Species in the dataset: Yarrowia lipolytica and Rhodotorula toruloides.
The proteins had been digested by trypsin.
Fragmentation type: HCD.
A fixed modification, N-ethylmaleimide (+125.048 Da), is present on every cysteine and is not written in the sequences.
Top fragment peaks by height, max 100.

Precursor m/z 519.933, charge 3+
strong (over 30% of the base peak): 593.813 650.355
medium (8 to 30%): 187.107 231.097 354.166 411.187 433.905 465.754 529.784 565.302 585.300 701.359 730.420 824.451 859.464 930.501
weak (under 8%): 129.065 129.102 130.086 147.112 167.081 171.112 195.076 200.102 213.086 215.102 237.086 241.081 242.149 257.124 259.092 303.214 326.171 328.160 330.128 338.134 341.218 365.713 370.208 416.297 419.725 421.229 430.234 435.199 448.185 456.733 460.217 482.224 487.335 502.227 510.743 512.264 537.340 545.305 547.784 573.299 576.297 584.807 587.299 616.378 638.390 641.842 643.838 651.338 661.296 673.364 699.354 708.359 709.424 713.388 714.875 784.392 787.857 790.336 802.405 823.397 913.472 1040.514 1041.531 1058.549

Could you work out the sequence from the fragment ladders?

The precursor m/z of 519.933 at charge 3+ translates to a neutral mass of 1556.777 Da.

y fragments, read from the C-terminus, starting with one water and one proton (19.018):
y1 147.112: +128.094 = K
y2 303.214: +156.102 = R
y3 416.297: +113.083 = L/I
y4 487.335: +71.038 = A
y5 616.378: +129.043 = E
y6 730.420: +114.042 = N
y7 859.464: +129.044 = E
y8 930.501: +71.037 = A
y9 1058.549: +128.048 = Q
Last y ion to MH+: 499.24 = a gap, left open

The steps fix (499.24 Da)QAENEALRK, where a mass stands for residues that they leave open. L = Leu or Ile.

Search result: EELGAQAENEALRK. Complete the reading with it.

Gap 499.24 -> EELGA (499.228)
Whole peptide: calculated 1556.779 Da, measured 1556.777.

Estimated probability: 0.99
Fragment annotation: 129.07: internal-GA, 129.10: y1-18, 130.09: y1-17, 147.11: y1, 171.11: internal-LG, 200.10: internal-AQ, 231.10: a2, 241.08: b2-18, 242.15: internal-LGA, 257.12: internal-GAQ, 259.09: b2, 303.21: y2, 328.16: internal-GAQA, 354.17: b3-18, 365.71: y6^2, 370.21: internal-LGAQ, 411.19: b4-18, 416.30: y3, 421.23: y7-18^2, 430.23: y7^2, 433.91: y12^3, 465.75: y8^2, 482.22: b5-18, 487.34: y4, 529.78: y9^2, 565.30: y10^2, 584.81: y11-18^2, 585.30: y11-17^2, 593.81: y11^2, 616.38: y5, 641.84: y12-17^2, 650.36: y12^2, 713.39: y6-17, 714.88: y13^2, 730.42: y6, 859.46: y7, 913.47: y8-17, 930.50: y8, 1041.53: y9-17, 1058.55: y9